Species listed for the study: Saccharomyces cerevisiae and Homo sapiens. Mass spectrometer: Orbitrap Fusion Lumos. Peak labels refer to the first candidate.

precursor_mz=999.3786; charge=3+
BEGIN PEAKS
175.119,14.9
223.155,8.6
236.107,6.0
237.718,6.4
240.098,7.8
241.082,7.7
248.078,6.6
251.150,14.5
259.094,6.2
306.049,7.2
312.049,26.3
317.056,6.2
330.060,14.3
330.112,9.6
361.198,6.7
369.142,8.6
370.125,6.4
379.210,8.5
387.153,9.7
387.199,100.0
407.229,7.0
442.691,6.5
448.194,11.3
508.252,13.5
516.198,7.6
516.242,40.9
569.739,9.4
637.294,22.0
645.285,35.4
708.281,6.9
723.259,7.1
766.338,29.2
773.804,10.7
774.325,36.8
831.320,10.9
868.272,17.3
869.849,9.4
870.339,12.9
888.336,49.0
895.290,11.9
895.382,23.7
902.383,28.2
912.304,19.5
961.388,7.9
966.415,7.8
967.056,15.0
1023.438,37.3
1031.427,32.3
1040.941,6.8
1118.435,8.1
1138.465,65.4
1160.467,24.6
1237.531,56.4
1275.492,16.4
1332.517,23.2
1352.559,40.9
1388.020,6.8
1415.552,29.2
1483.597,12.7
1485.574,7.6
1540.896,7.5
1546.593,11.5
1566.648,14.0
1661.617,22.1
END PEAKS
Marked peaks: 175.119 is y1, 387.199 is y3, 516.242 is y4, 645.285 is y5, 774.325 is y6, 902.383 is y7, 1031.427 is y8, 1160.467 is y9, 1275.492 is y10, 1332.517 is y11, 251.150 is b2, 379.210 is b3, 508.252 is b4, 637.294 is b5, 766.338 is b6, 895.382 is b7, 448.194 is b7++, 1023.438 is b8, 1138.465 is b9, 569.739 is b9++, 1237.531 is b10, 1352.559 is b11, 1483.597 is b12, 442.691 is y7-H2O++, 1415.552 is y12-H3PO4, 708.281 is y12-H3PO4++, 1546.593 is y13-H3PO4, 773.804 is y13-H3PO4++, 1661.617 is y14-H3PO4, 831.320 is y14-H3PO4++, 361.198 is b3-H2O, 1566.648 is b13-H3PO4, 869.849 is b15-H3PO4++, 223.155 is a2, 241.082 is EE-H2O internal, 259.094 is EE internal, 369.142 is QEE-H2O internal, 387.153 is QEE internal, 516.198 is QEEE internal, 870.339 is b15-H3PO4++ 13C
Candidates, best first:
* HIQEEEEQDVDMT(+79.97)GDEEQEEEPDR (confident, 99%)
Molecular formula: C115H175N32O58PS
Theoretical neutral mass: 2995.1186 Da
Precursor mass error: -1.6 ppm
Explained intensity: 76%
Cleavages seen: 21 of 23
Observed mass: 2995.114 Da
Residues whose order the peaks leave open: H1-I2, P22-D23